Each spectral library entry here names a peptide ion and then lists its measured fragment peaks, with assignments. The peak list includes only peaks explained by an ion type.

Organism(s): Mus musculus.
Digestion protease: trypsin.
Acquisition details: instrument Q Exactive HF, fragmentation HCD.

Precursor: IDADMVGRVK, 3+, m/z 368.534
104.053: 35.9 <M immonium>
129.103: 48.6 <y1-H2O>
130.087: 34.2 <y1-NH3>
147.113: 52.9 <y1>
159.077: 60.5 <int(DA-CO)>
187.071: 47.0 <int(DA)>
201.123: 32.4 <a2>
219.080: 11.5 <int(DM-CO)>
229.119: 14.6 <b2>
247.075: 9.3 <int(DM)>
302.098: 71.1 <int(DAD)>
345.210: 18.3 <y6 2+>
402.724: 23.8 <y7 2+>
438.242: 14.7 <y8 2+>
459.305: 100.0 <y4>
495.755: 24.3 <y9 2+>
558.373: 85.0 <y5>
689.412: 45.9 <y6>
804.441: 54.3 <y7>
How sure: 0.99

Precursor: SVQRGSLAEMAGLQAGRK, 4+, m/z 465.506
101.071: 12.3 <Q immonium>
102.055: 23.0 <E immonium>
104.053: 40.4 <M immonium>
129.102: 42.3 <y1-H2O>
130.086: 27.0 <y1-NH3>
147.113: 50.8 <y1>
159.113: 100.0 <a2>
187.108: 14.7 <b2>
201.087: 19.8 <int(AE)>
365.223: 20.9 <y7 2+>
400.741: 33.7 <y8 2+>
521.779: 17.0 <y10-H2O 2+>
530.782: 13.5 <y10 2+>
542.307: 15.8 <y5-NH3>
558.303: 13.5 <y16 3+>
559.331: 41.8 <y5>
566.303: 18.3 <y11 2+>
615.320: 26.5 <b6>
700.415: 11.7 <a7>
728.405: 18.3 <b7>
729.434: 49.3 <y7>
800.474: 38.1 <y8>
928.486: 12.3 <b9>
How sure: 0.99